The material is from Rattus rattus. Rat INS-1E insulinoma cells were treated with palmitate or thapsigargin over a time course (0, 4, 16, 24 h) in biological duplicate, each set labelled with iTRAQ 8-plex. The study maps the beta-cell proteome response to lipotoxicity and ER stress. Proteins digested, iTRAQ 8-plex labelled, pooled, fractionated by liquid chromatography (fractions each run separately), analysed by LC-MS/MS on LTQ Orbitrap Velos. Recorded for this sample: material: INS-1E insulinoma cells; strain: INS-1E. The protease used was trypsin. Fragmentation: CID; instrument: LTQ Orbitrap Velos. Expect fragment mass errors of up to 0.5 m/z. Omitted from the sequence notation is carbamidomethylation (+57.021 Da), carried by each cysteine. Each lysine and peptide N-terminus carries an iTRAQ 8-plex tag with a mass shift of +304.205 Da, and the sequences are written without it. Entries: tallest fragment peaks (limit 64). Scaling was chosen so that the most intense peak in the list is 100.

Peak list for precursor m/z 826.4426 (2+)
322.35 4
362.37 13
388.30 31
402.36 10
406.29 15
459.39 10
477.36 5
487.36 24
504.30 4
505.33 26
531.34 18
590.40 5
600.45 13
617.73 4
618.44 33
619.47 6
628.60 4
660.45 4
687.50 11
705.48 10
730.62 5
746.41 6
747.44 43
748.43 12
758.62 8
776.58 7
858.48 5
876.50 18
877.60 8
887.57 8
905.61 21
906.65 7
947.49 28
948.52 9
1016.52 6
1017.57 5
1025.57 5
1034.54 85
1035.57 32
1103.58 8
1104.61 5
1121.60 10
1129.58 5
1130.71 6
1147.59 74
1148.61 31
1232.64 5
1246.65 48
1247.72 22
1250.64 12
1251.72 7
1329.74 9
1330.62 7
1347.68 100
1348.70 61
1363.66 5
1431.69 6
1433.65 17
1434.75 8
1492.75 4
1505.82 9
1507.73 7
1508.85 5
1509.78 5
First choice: TVLSAESEELNR
How sure: 99%
Alternative assignments: none close
Modifications: only the fixed ones; Explained intensity: 67%; Backbone bonds with an ion: 10 of 11; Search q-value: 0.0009; Residues the ladder does not order: N11-R12
Peak labels: 402.36 = y3; 406.29 = b1; 477.36 = a2; 487.36 = b2-H2O; 505.33 = b2; 531.34 = y4; 590.40 = a3; 600.45 = b3-H2O; 618.44 = b3; 619.47 = b3 iso1; 660.45 = y5; 687.50 = b4-H2O; 705.48 = b4; 747.44 = y6; 748.43 = y6 iso1; 758.62 = b5-H2O; 776.58 = b5; 858.48 = y7-H2O; 876.50 = y7; 887.57 = b6-H2O; 905.61 = b6; 906.65 = b6 iso1; 947.49 = y8; 948.52 = y8 iso1; 1016.52 = y9-H2O; 1034.54 = y9; 1035.57 = y9 iso1; 1103.58 = b8-H2O; 1121.60 = b8; 1129.58 = y10-H2O; 1130.71 = y10-NH3; 1147.59 = y10; 1148.61 = y10 iso1; 1232.64 = b9-H2O; 1246.65 = y11; 1247.72 = y11 iso1; 1250.64 = b9; 1251.72 = b9 iso1; 1363.66 = b10